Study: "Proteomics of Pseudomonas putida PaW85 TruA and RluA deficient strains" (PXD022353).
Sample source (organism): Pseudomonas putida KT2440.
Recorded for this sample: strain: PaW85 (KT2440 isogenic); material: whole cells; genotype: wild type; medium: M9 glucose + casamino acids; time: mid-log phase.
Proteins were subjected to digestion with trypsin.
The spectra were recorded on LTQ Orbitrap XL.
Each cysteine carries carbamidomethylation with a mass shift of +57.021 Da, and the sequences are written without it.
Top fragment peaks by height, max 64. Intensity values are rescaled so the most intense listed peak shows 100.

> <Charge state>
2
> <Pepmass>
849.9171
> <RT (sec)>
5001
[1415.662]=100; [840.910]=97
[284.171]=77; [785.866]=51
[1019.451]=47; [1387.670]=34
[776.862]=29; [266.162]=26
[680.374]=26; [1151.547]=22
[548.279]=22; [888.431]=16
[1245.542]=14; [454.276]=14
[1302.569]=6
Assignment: YRVEPNEMPEGLHK - 0.99
Mods: none
Chemical formula: C74H115N21O23S
Intensity explained: 91%
Bonds covered: 7 of 13
Protein match: Peptidase (ydcP, Q88H64)
Location: 378-391
Protein's organism: Pseudomonas putida
Measured neutral mass: 1697.820 Da
Residues whose order the peaks leave open: Y1-E4, P5-E7, P9-E10
Ion assignments:
mz,ion
266.162,y2-18
284.171,y2
454.276,y4
548.279,b4
680.374,y6
776.862,b13^2
840.910,parent-18^2
888.431,b7
1019.451,b8
1151.547,y10
1245.542,b10
1302.569,b11
1387.670,a12
1415.662,b12